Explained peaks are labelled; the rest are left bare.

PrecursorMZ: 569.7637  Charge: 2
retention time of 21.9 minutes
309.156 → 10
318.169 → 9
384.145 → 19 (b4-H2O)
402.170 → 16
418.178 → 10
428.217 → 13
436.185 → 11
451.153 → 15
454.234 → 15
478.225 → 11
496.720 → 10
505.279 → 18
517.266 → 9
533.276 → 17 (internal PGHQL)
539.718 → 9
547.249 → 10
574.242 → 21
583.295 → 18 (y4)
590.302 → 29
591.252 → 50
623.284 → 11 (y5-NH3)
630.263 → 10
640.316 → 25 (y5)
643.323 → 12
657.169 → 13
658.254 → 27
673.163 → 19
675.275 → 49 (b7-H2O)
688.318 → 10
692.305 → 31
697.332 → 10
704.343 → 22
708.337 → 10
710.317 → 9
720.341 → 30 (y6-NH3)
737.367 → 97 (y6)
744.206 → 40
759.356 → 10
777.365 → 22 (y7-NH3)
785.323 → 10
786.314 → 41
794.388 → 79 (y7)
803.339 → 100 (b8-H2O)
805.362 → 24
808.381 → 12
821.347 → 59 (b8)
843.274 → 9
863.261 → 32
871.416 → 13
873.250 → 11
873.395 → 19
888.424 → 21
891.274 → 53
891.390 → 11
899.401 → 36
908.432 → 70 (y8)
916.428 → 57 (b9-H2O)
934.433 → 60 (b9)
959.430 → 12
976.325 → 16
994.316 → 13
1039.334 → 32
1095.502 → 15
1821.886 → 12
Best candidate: ETNGPGHQLW
Confidence: 99%
Alternatives: none found
Mods: none | Calculated monoisotopic mass: 1137.5203 Da | Intensity explained: 45% | Cleavages seen: 7 of 9 | Neutral mass: 1137.513 Da | Order taken from the database: E1-T2, H7-Q8

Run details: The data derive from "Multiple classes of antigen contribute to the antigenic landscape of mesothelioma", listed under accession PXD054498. The sample derives from Homo sapiens. Protease: none. The instrument in this experiment was Bruker Daltonics timsTOF series.